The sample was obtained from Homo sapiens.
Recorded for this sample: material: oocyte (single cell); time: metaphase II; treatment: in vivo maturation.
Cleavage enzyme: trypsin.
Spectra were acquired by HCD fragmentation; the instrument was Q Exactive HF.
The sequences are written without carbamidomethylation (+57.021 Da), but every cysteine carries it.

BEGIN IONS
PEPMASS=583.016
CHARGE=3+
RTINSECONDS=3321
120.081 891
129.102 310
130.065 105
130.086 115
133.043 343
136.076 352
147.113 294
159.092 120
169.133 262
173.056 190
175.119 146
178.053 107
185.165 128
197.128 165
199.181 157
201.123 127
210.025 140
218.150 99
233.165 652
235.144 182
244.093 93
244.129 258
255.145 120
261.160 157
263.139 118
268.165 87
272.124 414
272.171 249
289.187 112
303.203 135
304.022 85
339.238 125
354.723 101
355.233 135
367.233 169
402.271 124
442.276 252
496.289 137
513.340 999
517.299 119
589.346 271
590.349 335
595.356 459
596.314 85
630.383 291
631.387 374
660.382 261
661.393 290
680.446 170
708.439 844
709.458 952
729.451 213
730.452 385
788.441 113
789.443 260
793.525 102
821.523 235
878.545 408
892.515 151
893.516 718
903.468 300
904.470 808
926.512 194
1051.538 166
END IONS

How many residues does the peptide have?
It has 16 residues.

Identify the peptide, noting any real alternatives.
{"RPLEVLLGCPVPLGVK": "99%"}

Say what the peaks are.
y1-H2O (129.102); y1-NH3 (130.086); imm C(cam) (133.043); y1 (147.113); b3-H2O^2+ (175.119); internal PLG (268.165); y3 (303.203); b6^2+ (354.723); y7^2+ (355.233); internal VPLG (367.233); b4 (496.289); y5 (513.340); b5 (595.356); a6 (680.446); b6 (708.439); y7 (709.458); a7 (793.525); b7 (821.523); b8 (878.545); y9 (926.512)
Another precursor seems to contribute: LFDQAFGLPR, 2+, precursor 582.31. Ions: b2 (261.160); y2 (272.171); y4 (442.276); y5 (589.346); y6 (660.382); y7 (788.441); y8 (903.468)